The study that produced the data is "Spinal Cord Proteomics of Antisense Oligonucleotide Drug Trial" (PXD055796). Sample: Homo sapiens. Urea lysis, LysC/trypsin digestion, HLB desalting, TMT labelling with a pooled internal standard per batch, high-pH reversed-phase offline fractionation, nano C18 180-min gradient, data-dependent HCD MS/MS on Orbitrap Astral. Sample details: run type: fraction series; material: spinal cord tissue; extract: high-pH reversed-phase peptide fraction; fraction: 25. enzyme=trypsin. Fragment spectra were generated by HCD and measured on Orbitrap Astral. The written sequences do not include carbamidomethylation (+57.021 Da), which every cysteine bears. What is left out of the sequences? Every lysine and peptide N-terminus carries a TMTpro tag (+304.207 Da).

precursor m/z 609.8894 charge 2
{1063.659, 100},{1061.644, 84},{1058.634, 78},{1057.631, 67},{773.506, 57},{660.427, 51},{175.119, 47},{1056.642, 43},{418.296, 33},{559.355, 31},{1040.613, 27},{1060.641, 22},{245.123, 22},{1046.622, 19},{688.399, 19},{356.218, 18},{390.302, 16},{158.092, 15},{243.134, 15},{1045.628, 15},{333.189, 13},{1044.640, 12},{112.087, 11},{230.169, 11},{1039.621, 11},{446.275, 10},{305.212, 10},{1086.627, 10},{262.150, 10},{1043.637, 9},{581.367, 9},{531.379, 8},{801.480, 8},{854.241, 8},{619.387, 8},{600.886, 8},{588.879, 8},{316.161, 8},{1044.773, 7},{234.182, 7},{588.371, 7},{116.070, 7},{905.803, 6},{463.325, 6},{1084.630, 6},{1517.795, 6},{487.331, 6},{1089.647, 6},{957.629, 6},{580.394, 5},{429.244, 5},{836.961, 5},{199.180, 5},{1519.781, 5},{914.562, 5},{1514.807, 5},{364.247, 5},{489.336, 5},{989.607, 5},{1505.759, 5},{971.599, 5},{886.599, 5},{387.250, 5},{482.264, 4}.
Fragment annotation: 175.12 -> y1, 262.15 -> y2, 333.19 -> y3, 446.28 -> y4, 559.36 -> y5, 688.40 -> y6, 801.48 -> y7, 418.30 -> b1, 531.38 -> b2, 660.43 -> b3, 773.51 -> b4, 886.60 -> b5, 957.63 -> b6, 158.09 -> y1-17, 245.12 -> y2-17, 316.16 -> y3-17, 429.24 -> y4-17, 390.30 -> a1, 600.89 -> precursor-18^2, 356.22 -> int IEI, 112.09 -> Imm-R-17, 305.21 -> tag ion
Top candidate: LIEILASR
Confidence in the match: 0.98
PTMs: only the fixed ones
Formula: C49[13C]7H100N12[15N]2O15
Theoretical neutral mass: 1217.7668 Da
Intensity explained: 37%
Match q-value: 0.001